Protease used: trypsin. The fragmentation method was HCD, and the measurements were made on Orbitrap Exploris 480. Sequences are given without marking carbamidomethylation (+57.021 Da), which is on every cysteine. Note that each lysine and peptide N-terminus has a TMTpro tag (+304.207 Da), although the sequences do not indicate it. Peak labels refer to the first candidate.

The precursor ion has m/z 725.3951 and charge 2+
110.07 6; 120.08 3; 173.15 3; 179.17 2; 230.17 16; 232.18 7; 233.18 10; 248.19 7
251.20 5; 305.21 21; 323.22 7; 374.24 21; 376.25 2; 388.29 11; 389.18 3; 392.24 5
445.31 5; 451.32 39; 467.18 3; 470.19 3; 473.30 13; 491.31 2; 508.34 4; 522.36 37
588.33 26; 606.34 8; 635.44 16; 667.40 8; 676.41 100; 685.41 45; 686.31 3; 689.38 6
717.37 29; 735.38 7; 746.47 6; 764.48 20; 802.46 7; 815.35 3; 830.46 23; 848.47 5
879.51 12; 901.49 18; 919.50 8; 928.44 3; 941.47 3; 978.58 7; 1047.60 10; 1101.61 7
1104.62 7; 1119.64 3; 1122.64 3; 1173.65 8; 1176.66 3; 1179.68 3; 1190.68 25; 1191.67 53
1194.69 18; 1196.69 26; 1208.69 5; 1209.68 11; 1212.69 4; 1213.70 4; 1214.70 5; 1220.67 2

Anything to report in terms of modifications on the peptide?
Yes, the peptide carries phosphorylation on S1.

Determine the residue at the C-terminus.
Lysine, i.e. K.

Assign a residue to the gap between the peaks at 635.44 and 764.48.
The difference is 129.04, which corresponds to glutamate (E), residue mass 129.04.

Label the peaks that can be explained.
451.32 y_1; 522.36 y_2; 635.44 y_3; 764.48 y_4; 879.51 y_5; 978.58 y_6; 686.31 b_3; 815.35 b_4; 928.44 b_5; 746.47 y_4-H2O; 374.24 y_4-NH3^2; 473.30 b_2-H3PO4; 588.33 b_3-H3PO4; 717.37 b_4-H3PO4; 830.46 b_5-H3PO4; 901.49 b_6-H3PO4; 676.41 parent-H3PO4^2; 305.21 intact tag

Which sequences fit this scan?
  S(+79.97)VDEIAK (near certain)

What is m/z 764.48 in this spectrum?
That peak, m/z 764.48, is y_4: the last 4 residues (EIAK), charge 1+.